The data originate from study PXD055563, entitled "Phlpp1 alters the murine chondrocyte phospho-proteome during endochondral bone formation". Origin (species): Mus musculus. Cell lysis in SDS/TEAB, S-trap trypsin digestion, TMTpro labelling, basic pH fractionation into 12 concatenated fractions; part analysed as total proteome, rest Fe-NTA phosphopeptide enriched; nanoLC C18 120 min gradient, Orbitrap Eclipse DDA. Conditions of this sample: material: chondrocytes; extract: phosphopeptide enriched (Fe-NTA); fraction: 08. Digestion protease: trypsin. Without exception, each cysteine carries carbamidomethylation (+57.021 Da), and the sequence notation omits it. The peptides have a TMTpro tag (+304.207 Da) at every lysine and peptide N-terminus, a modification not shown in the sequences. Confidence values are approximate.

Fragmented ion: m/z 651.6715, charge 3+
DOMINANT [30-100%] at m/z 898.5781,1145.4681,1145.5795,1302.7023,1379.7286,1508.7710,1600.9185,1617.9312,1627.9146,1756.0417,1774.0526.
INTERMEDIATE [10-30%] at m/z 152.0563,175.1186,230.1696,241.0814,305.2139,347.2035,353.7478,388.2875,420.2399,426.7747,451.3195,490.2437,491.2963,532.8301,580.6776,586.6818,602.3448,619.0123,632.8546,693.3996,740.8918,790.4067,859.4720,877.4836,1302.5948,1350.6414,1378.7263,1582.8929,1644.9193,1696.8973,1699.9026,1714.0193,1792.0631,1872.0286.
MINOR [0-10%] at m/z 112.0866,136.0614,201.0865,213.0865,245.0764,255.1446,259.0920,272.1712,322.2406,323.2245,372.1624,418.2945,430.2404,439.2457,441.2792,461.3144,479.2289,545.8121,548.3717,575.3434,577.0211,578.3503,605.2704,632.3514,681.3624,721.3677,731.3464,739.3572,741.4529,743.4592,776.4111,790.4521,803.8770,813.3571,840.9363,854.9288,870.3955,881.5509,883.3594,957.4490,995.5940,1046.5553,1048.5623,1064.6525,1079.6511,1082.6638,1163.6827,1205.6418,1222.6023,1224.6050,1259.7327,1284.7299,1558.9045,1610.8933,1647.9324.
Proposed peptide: RYS[Phospho]PS[Phospho]PPPKR
Match probability: 0.90
Other contenders: none close
Theoretical neutral mass: 1951.9931 Da
Precursor mass error: -0.2 ppm
Bonds covered: 3 of 9
Protein match: Serine/arginine repetitive matrix protein 1 (Srrm1, Q52KI8)
Protein positions: 622-631
Precursor neutral mass: 1951.993 Da
Residues whose order the peaks leave open: Y2-S5, P6-K9
Assigned peaks: 898.5781 = y(5)+, 693.3996 = b(3)-H3PO4+, 619.0123 = prec-H3PO4+++, 305.2139 = whole tag, 175.1186 = y(1)+, 347.2035 = b(3)-H3PO4++, 532.8301 = y(7)-H3PO4++, 1048.5623 = y(6)-NH3+, 957.4490 = b(5)-H3PO4+, 479.2289 = b(5)-H3PO4++, 1064.6525 = y(7)-H3PO4+, 461.3144 = b(1)+, 881.5509 = y(5)-NH3+, 112.0866 = Imm-R-NH3, 441.2792 = y(5)-NH3++, 790.4521 = b(4)-H3PO4+
Another precursor seems to contribute: DYDDMSPR, charge 2, m/z 651.80; its peaks: 272.1712 = y(2)+, 490.2437 = y(4)+, 605.2704 = y(5)+, 813.3571 = b(4)+, 883.3594 = y(7)+